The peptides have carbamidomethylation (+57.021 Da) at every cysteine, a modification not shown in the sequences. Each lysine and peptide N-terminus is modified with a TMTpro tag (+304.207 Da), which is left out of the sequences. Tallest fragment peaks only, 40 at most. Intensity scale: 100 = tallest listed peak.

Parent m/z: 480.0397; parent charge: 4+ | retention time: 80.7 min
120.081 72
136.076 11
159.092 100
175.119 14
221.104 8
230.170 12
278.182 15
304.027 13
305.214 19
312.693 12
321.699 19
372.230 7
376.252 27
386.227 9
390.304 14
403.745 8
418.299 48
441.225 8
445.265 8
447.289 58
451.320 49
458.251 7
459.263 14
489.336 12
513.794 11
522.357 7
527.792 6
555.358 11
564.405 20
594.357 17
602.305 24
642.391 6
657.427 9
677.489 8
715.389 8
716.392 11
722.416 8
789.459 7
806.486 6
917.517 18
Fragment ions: 451.320 = y1 | 564.405 = y2 | 677.489 = y3 | 418.299 = b1 | 555.358 = b2 | 278.182 = b2²⁺ | 642.391 = b3 | 321.699 = b3²⁺ | 789.459 = b4 | 917.517 = b5 | 459.263 = b5²⁺ | 527.792 = b6²⁺ | 312.693 = b3-H2O²⁺ | 386.227 = b4-H2O²⁺ | 390.304 = a1 | 120.081 = imm F | 159.092 = imm W | 305.214 = whole tag
Call: LHSFQHWLIK (firm, 99%)
Chemical formula: C80[13C]14H143N19[15N]4O19
Theoretical neutral mass: 1916.1282 Da
Matched intensity: 61%
Bonds covered: 9 of 9
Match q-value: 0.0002
Probable co-eluting peptide: AAFQLGSPWR, 3+, precursor 479.60. Ions: 175.119 = y1 | 447.289 = b2 | 458.251 = y3 | 594.357 = b3 | 602.305 = y5 | 715.389 = y6 | 722.416 = b4

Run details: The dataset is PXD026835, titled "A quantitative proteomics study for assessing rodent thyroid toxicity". Biological source: Rattus norvegicus. Conditions of this sample: strain: Wistar (RjHan:WI), male; material: liver; fraction: 1. The peptides result from digestion with trypsin. Spectra were recorded on Q Exactive HF using HCD fragmentation.